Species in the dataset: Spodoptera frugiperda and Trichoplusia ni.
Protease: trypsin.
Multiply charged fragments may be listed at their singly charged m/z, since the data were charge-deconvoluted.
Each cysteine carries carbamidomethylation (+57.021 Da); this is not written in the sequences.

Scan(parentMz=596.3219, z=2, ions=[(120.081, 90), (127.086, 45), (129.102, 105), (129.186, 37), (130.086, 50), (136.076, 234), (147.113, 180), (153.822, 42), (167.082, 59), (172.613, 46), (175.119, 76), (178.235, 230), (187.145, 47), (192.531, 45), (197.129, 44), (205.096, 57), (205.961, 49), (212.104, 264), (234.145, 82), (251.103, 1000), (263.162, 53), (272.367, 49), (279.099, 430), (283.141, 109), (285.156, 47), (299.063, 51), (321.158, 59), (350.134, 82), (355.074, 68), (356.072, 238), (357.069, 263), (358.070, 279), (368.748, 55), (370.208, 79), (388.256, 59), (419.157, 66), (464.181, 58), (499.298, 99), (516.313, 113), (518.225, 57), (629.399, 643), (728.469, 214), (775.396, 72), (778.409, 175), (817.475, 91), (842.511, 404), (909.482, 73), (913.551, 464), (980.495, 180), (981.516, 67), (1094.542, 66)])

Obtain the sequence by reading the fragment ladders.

The 2+ precursor ion, m/z 596.3219, has neutral mass 1190.629 Da.

y-ion series, C-terminus onward, starting at 19.018 (water plus a proton):
y1 147.113: +128.095 = K
y3 388.256: +241.143 = maybe L/I + Q; order not shown
y4 516.313: +128.057 = Q
y5 629.399: +113.086 = L/I
y6 728.469: +99.070 = V
y7 842.511: +114.042 = N
y8 913.551: +71.040 = A
Last y -> MH+ (whole peptide): 278.09 = maybe D + Y, or M + M(+15.99); order not shown

b ions, from the N-terminus, starting at a proton (1.007):
b2 279.099: +278.092 = maybe D + Y, or F + M, or M + M(+15.99); order not shown
b3 350.134: +71.035 = A
b4 464.181: +114.047 = N

These singly charged ions give only part of the sequence: {278.092}ANVLQ{241.143}K. Leu and Ile weigh the same, so both are written L.

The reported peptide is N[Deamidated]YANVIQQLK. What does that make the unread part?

The gap of 278.092 is N[Deamidated]Y, calculated 278.090.
The gap of 241.143 is QL, calculated 241.143.
Calculated mass 1190.630 Da; observed 1190.629 Da.

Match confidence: firm, 98%
Ion assignments: 147.113: y1, 388.256: y3, 516.313: y4, 629.399: y5, 728.469: y6, 842.511: y7, 913.551: y8, 279.099: b2, 350.134: b3, 464.181: b4, 129.102: y1-H2O, 130.086: y1-NH3, 251.103: a2, 285.156: internal ANV, 370.208: internal IQQ, 136.076: imm(Y)